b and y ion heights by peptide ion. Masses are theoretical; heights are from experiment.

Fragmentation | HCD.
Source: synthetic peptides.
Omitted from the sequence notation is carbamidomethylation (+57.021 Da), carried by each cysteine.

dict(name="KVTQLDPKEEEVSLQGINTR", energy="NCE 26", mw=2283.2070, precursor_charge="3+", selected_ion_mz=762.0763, peak_list=[(175.119,45,"y1"),(228.171,61,"b2"),(276.167,14,"y2"),(329.218,27,"b3"),(343.198,23,"b6 2+"),(344.690,20,"y6 2+"),(390.210,79,"y3"),(401.233,22,"y7 2+"),(444.749,15,"y8 2+"),(457.277,19,"b4"),(494.283,14,"y9 2+"),(503.294,45,"y4"),(520.293,45,"b9 2+"),(560.315,409,"y5"),(570.361,105,"b5"),(584.814,64,"b10 2+"),(649.335,131,"b11 2+"),(685.388,803,"b6"),(688.374,438,"y6"),(698.870,178,"b12 2+"),(742.386,120,"b13 2+"),(751.894,32,"y13 2+"),(782.441,22,"b7"),(798.928,113,"b14 2+"),(800.420,1000,"y14 2+"),(801.458,310,"y7"),(857.934,53,"y15 2+"),(862.957,109,"b15 2+"),(888.490,526,"y8"),(891.468,42,"b16 2+"),(910.536,19,"b8"),(914.476,46,"y16 2+"),(948.010,32,"b17 2+"),(978.505,30,"y17 2+"),(987.558,173,"y9"),(1029.029,244,"y18 2+"),(1039.578,20,"b9"),(1078.563,112,"y19 2+"),(1116.601,74,"y10"),(1168.621,13,"b10"),(1245.643,61,"y11"),(1374.686,38,"y12")])

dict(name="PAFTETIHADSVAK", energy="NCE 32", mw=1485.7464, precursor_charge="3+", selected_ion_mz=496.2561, peak_list=[(147.113,1000,"y1"),(159.113,103,"y3 2+"),(169.097,665,"b2"),(218.150,288,"y2"),(364.190,245,"y7 2+"),(404.250,165,"y4"),(519.277,193,"y5"),(535.777,117,"y10 2+"),(585.775,219,"b11 2+"),(586.301,356,"y11 2+"),(590.314,387,"y6"),(659.836,366,"y12 2+"),(695.354,261,"y13 2+"),(727.373,476,"y7"),(1171.595,122,"y11")])

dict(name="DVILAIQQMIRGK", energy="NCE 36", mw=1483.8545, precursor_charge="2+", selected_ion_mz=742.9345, peak_list=[(204.134,92,"y2"),(215.103,847,"b2"),(328.187,731,"b3"),(360.235,136,"y3"),(441.271,258,"b4"),(512.308,201,"b5"),(522.803,108,"y9 2+"),(604.360,89,"y5"),(732.419,310,"y6"),(860.477,715,"y7"),(973.561,615,"y8"),(1044.598,1000,"y9"),(1157.682,563,"y10"),(1270.766,147,"y11")])

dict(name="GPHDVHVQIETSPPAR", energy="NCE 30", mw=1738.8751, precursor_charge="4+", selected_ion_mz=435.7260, peak_list=[(155.081,16,"b2"),(172.108,22,"y3 2+"),(175.119,154,"y1"),(220.634,490,"y4 2+"),(246.156,52,"y2"),(264.150,13,"y5 2+"),(290.812,2,"b8 3+"),(292.140,27,"b3"),(322.151,73,"b6 2+"),(343.209,1000,"y3"),(371.685,73,"b7 2+"),(405.204,9,"b11 3+"),(407.167,41,"b4"),(434.214,6,"b12 3+"),(435.714,711,"b8 2+"),(440.262,786,"y4"),(492.257,324,"b9 2+"),(506.236,30,"b5"),(527.294,74,"y5"),(556.778,297,"b10 2+"),(607.302,92,"b11 2+"),(628.341,42,"y6"),(643.295,78,"b6"),(650.818,22,"b12 2+"),(742.363,89,"b7"),(757.384,3,"y7"),(870.422,64,"b8"),(983.506,22,"b9"),(1112.548,13,"b10")])

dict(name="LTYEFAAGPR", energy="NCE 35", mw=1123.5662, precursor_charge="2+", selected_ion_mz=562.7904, peak_list=[(175.119,333,"y1"),(215.139,458,"b2"),(272.172,114,"y2"),(309.672,34,"y6 2+"),(329.193,251,"y3"),(378.202,27,"b3"),(400.230,307,"y4"),(471.267,480,"y5"),(618.336,918,"y6"),(747.378,675,"y7"),(910.442,1000,"y8"),(1011.489,297,"y9")])

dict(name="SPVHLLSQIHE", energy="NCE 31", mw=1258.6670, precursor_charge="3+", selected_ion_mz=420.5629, peak_list=[(148.060,119,"y1"),(185.092,89,"b2"),(211.113,40,"b4 2+"),(263.635,11,"y4 2+"),(267.655,61,"b5 2+"),(284.160,29,"b3"),(285.119,1000,"y2"),(307.151,43,"y5 2+"),(324.197,70,"b6 2+"),(363.693,22,"y6 2+"),(367.713,15,"b7 2+"),(398.203,282,"y3"),(420.235,40,"y7 2+"),(421.219,457,"b4"),(431.743,11,"b8 2+"),(488.764,533,"y8 2+"),(526.262,100,"y4"),(534.303,281,"b5"),(538.298,195,"y9 2+"),(586.825,191,"y10 2+"),(613.294,813,"y5"),(647.388,68,"b6"),(726.378,290,"y6"),(734.420,11,"b7"),(839.462,245,"y7"),(862.478,23,"b8"),(975.562,8,"b9"),(976.521,53,"y8")])

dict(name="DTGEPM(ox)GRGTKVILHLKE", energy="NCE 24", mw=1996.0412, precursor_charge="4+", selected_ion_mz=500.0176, peak_list=[(148.060,41,"y1"),(217.082,159,"b2"),(274.103,8,"b3"),(276.155,13,"y2"),(376.737,5,"y6 2+"),(389.239,6,"y3"),(403.146,26,"b4"),(426.271,7,"y7 2+"),(491.257,35,"b14 3+"),(526.298,16,"y4"),(532.308,495,"y14 3+"),(575.322,42,"y15 3+"),(594.329,1000,"y16 3+"),(617.337,10,"b17 3+"),(628.012,18,"y17 3+"),(639.382,8,"y5"),(752.466,7,"y6"),(797.958,32,"y14 2+"),(851.535,4,"y7")])

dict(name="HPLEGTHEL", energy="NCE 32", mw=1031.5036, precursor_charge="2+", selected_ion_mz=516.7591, peak_list=[(132.102,89,"y1"),(235.119,827,"b2"),(318.161,96,"b6 2+"),(386.690,775,"b7 2+"),(398.203,407,"y3"),(448.230,492,"y8 2+"),(451.212,676,"b8 2+"),(477.246,76,"b4"),(499.251,124,"y4"),(534.267,50,"b5"),(556.273,213,"y5"),(635.315,593,"b6"),(685.315,415,"y6"),(772.374,171,"b7"),(798.399,502,"y7"),(895.452,1000,"y8")])

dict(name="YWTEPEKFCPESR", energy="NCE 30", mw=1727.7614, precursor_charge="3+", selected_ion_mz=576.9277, peak_list=[(175.119,48,"y1"),(262.151,73,"y2"),(350.150,194,"b2"),(451.198,24,"b3"),(462.224,119,"y7 2+"),(488.246,155,"y4"),(526.745,22,"y8 2+"),(575.271,1000,"y9 2+"),(639.793,53,"y10 2+"),(648.277,149,"y5"),(690.317,494,"y11 2+"),(783.356,146,"y12 2+"),(795.345,211,"y6"),(923.440,104,"y7"),(1052.483,48,"y8"),(1149.536,150,"y9")])

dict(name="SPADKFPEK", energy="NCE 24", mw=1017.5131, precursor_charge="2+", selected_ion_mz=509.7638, peak_list=[(147.113,270,"y1"),(185.092,297,"b2"),(256.129,145,"b3"),(276.155,38,"y2"),(371.156,231,"b4"),(373.208,323,"y3"),(417.721,326,"y7 2+"),(436.711,58,"b8 2+"),(466.248,1000,"y8 2+"),(499.251,175,"b5"),(520.277,206,"y4"),(646.320,231,"b6"),(648.372,205,"y5"),(743.372,25,"b7"),(763.398,261,"y6"),(834.436,526,"y7"),(872.415,292,"b8"),(931.488,26,"y8")])